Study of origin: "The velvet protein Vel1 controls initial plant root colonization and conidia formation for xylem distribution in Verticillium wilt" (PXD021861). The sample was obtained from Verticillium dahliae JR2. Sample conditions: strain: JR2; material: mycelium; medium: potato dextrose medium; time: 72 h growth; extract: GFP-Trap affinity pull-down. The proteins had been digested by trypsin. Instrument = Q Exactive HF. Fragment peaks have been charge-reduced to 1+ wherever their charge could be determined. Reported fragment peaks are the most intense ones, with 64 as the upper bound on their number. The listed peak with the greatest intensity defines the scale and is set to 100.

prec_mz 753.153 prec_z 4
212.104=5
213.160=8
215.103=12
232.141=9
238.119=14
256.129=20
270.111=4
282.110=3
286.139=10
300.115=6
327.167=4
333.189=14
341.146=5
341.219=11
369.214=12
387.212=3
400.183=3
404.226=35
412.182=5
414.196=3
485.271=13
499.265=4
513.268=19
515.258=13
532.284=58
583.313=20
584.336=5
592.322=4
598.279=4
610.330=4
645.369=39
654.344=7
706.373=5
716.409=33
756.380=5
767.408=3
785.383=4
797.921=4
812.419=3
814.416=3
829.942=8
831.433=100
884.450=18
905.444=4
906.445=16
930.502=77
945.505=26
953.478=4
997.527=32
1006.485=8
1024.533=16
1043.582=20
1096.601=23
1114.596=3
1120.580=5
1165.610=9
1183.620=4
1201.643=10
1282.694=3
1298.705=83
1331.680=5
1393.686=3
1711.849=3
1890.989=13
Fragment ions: y2 232.141 | y3 333.189 | y4 404.226 | y5 532.284 | y6 645.369 | y7 716.409 | y8 831.433 | y9 930.502 | y10 1043.582 | y12 1201.643 | y13 1298.705 | b2 215.103 | b3 286.139 | b4 400.183 | b5 513.268 | b7 756.380 | b8 884.450 | b9 997.527 | b9(2+) 499.265 | b10 1096.601 | b11 1183.620 | b11(2+) 592.322 | b12 1282.694 | b13(2+) 706.373 | y5-NH3 515.258 | y8-NH3 814.416 | b11-H2O 1165.610 | b11-H2O(2+) 583.313 | b16-NH3(2+) 812.419 | a5 485.271 | internal LV 213.160 | internal APS-H2O 238.119 | internal APS 256.129 | internal AAPS 327.167 | internal QLV 341.219 | internal PSAI 369.214 | internal DANL 414.196
Suggested sequence: VDANLKDQLVSVEGTAAPSAIVDAIQATGR - 0.99
Modifications: none
Elemental formula: C128H217N37O46
Matched intensity: 81%
Order not shown by the fragments: V1-D2, K6-D7, G14-A17, S19-A20, G29-R30